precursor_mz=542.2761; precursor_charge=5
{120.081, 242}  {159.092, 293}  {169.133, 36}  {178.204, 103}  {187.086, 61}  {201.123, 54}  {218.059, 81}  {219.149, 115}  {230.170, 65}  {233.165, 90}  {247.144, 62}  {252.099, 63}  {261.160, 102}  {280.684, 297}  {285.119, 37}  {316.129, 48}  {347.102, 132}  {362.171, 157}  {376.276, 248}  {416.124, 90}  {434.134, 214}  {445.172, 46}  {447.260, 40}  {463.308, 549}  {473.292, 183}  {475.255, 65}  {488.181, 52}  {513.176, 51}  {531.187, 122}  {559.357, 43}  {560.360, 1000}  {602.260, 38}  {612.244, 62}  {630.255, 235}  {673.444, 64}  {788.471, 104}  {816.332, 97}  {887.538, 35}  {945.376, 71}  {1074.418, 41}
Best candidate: C[+57.0215]GESPVWEEASQSLLFVDIPSK[+229.1629]
Certainty: very strong
Next best: none in contention
Chemical formula: C118[13C]4H188N27[15N]O39S
Mass error: +1.0 ppm
Bond coverage: 14 of 21
Protein: Regucalcin (Rgn, Q64374)
Organism: Mus musculus
Order not shown by the fragments: C1-G2, A10-F16
Peak assignments: 120.081 = imm. F, 159.092 = imm. W, 201.123 = internal SL, 218.059 = b2, 219.149 = internal FV-CO, 230.170 = whole tag, 233.165 = internal LF-CO, 247.144 = internal FV, 261.160 = internal LF, 280.684 = y3++, 316.129 = internal WE, 347.102 = b3, 362.171 = internal FVD, 376.276 = y1, 416.124 = b4-H2O, 434.134 = b4, 445.172 = internal WEE, 463.308 = y2, 475.255 = internal LFVD, 513.176 = b5-H2O, 531.187 = b5, 560.360 = y3, 602.260 = a6, 612.244 = b6-H2O, 630.255 = b6, 673.444 = y4, 788.471 = y5, 816.332 = b7, 887.538 = y6, 945.376 = b8, 1074.418 = b9

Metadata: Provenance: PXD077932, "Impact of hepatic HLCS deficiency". The sample derives from Mus musculus. Conditions of this sample: run type: fraction series; material: liver; genotype: Hlcs floxed; time: 24 h fasted; tmt mix: eGFP-injected control and iCre-injected Hlcs liver knockout; fraction: 1. Cleavage enzyme: trypsin. Note that the data were acquired on Orbitrap Fusion Lumos with HCD fragmentation.